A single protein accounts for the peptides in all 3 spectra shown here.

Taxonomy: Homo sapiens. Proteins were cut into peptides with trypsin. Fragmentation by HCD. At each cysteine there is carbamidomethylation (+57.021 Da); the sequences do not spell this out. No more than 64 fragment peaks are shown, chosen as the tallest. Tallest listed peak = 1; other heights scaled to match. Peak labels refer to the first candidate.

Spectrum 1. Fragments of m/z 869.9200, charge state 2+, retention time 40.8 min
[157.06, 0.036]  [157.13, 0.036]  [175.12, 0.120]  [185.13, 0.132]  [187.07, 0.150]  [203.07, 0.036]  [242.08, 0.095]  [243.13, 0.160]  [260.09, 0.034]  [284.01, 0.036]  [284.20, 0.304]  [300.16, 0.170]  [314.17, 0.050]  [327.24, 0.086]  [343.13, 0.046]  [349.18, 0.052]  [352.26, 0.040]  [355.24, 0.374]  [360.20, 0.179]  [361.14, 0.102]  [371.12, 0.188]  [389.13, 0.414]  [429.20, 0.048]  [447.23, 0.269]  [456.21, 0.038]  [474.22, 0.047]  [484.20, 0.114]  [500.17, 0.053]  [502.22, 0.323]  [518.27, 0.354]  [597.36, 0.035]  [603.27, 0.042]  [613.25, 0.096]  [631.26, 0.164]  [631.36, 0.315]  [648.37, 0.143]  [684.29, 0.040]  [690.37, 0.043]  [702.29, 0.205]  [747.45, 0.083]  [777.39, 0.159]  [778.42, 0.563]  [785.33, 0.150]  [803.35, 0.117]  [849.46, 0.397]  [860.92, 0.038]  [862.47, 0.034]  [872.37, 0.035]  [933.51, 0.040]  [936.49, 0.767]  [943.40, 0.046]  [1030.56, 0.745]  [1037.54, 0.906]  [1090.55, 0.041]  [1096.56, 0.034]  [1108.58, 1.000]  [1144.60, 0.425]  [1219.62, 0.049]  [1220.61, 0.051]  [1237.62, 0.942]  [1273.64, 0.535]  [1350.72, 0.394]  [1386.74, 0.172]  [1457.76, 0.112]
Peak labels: y1 (175.12), y3 (360.20), y4 (447.23), y5 (518.27), y6 (631.36), y7 (778.42), y8 (849.46), y9 (936.49), y10 (1037.54), y11 (1108.58), y12 (1237.62), y13 (1350.72), b2 (203.07), b3 (260.09), b4 (389.13), b5 (502.22), b6 (631.26), b7 (702.29), b8 (803.35), y12-18 (1219.62), b3-18 (242.08), b4-18 (371.12), b5-18 (484.20), b6-18 (613.25), b7-18 (684.29), b8-18 (785.33), b9-18 (872.37), b10-18 (943.40), a4 (361.14), a5 (474.22), parent-18^2+ (860.92), int LA-28 (157.13), int LA (185.13), int GE (187.07), int EL (243.13), int GEL (300.16), int LEA (314.17), int GELE (429.20), y12-18 isotope (1220.61)
ID: N[+0.9840]SGELEATSAFLASGQR (prob. 0.99)

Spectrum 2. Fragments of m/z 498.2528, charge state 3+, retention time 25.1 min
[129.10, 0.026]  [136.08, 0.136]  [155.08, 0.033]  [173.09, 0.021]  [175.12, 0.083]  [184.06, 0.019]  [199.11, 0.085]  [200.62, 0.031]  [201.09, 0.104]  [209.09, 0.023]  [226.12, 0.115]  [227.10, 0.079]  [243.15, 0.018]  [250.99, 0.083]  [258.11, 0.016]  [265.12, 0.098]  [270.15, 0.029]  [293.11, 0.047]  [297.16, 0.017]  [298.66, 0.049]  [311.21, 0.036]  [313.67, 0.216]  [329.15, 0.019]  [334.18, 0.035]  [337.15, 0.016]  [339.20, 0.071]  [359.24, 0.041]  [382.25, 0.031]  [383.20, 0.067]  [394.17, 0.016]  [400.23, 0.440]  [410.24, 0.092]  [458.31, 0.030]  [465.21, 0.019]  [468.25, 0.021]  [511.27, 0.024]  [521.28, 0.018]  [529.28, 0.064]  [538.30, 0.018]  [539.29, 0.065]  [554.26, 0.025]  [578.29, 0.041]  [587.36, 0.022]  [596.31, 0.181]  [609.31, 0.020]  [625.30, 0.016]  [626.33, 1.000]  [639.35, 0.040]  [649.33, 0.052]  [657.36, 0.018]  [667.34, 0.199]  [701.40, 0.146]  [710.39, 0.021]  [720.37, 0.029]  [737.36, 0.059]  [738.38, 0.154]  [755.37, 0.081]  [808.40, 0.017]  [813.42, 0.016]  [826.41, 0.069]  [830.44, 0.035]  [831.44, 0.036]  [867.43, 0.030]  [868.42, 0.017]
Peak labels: y1 (175.12), y3 (400.23), y3^2+ (200.62), y4 (529.28), y5 (626.33), y5^2+ (313.67), y6 (755.37), y7 (826.41), b2 (155.08), b3 (226.12), b4 (339.20), b5 (410.24), b6 (539.29), b7 (596.31), b8 (667.34), b9 (738.38), b10 (867.43), y3-17 (383.20), y4-18 (511.27), y5-17 (609.31), y6-18 (737.36), y7-18 (808.40), b6-18 (521.28), b7-18 (578.29), b8-18 (649.33), b9-18 (720.37), a4 (311.21), a8 (639.35), a9 (710.39), int AE-28 (173.09), int EP-28 (199.11), int AE (201.09), int EP-18 (209.09), int EP (227.10), int AEG (258.11), int AEGA (329.15)
ID: PGALAEGAAEPEPQR (prob. 0.99)

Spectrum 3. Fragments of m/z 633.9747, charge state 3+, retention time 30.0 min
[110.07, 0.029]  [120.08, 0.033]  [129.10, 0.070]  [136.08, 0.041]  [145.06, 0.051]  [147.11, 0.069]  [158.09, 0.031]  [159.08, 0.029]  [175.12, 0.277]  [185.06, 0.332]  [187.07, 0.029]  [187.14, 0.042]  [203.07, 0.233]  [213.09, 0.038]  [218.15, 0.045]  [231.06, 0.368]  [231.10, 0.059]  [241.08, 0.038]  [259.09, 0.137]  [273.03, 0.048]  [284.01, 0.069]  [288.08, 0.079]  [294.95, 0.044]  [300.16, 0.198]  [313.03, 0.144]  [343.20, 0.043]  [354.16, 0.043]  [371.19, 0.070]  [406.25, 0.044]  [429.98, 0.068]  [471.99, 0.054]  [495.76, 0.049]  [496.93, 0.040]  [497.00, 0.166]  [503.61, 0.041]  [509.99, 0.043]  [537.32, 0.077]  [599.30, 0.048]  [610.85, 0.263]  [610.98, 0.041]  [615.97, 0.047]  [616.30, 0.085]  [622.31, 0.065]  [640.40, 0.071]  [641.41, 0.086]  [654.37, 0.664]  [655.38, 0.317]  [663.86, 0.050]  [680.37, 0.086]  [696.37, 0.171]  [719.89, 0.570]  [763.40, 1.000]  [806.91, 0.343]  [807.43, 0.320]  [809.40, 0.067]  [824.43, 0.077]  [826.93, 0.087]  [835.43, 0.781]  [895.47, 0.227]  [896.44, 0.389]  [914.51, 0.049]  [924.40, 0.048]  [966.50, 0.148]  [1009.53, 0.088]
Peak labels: y1 (175.12), y7^2+ (406.25), y9^2+ (537.32), y10^2+ (610.85), y11^2+ (654.37), y12^2+ (719.89), y13^2+ (763.40), y14^2+ (806.91), y15^2+ (835.43), b2 (231.06), b3 (288.08), y1-17 (158.09), y15-17^2+ (826.93), a2 (203.07), int GS (145.06), Imm-F (120.08), Imm-Y (136.08)
ID: DDGSSMSFYVRPSPAKR (prob. 0.99)

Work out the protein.
Telomeric repeat-binding factor 2-interacting protein 1 (TERF2IP, Q9NYB0).

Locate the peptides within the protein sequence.
DDGSSMSFYVRPSPAKR (24-40), PGALAEGAAEPEPQR (115-129), NSGELEATSAFLASGQR (339-355).

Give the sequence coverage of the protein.
12% of the sequence (49 out of 399 residues).